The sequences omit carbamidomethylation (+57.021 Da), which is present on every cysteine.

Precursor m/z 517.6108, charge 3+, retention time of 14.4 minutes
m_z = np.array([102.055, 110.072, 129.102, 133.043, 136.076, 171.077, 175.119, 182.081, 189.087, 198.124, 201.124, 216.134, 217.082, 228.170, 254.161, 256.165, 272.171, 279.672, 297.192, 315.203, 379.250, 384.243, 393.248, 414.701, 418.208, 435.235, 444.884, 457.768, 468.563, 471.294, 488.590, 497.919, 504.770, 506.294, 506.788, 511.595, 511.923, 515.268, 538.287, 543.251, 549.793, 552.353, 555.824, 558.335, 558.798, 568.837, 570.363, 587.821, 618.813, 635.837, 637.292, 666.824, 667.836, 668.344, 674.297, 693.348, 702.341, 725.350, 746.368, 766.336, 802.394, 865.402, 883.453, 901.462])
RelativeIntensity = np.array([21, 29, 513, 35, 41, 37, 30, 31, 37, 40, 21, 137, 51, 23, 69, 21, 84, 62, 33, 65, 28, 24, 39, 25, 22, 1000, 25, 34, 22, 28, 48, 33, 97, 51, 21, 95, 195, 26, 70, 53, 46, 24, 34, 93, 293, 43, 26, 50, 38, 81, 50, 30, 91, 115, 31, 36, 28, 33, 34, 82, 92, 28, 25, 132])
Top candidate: SKVKDKVESDPRY (confidence 0.99)
Modifications: none; Theoretical neutral mass: 1549.8100 Da; Intensity explained: 48%; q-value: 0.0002; Organism: Homo sapiens; Neutral mass: 1549.811 Da
Interpreted peaks:
102.055,imm. E
136.076,imm. Y
182.081,y1
189.087,int. ES-CO
198.124,b2-H2O
216.134,b2
217.082,int. ES
228.170,int. KV
254.161,int. PR
297.192,b3-H2O
315.203,b3
384.243,b7-H2O^2
393.248,b7^2
418.208,y3-NH3
435.235,y3
457.768,b8^2
471.294,int. KVKD
549.793,b10-H2O^2
558.798,b10^2
618.813,y10^2
637.292,y5
668.344,y11^2
766.336,y6
865.402,y7

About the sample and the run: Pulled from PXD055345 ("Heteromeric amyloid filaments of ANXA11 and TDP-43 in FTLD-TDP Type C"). Sample origin: Homo sapiens. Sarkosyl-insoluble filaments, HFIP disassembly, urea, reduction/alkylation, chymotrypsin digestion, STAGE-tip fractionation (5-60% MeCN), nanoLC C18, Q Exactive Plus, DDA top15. Recorded for this sample: material: prefrontal cortex, sarkosyl-insoluble filament extract; clinical group: FTLD-TDP type C; extract: sarkosyl-insoluble, chymotrypsin digest; fraction: 1. Enzyme used for proteolysis: chymotrypsin. The instrument was Q Exactive Plus, and the fragmentation method was HCD.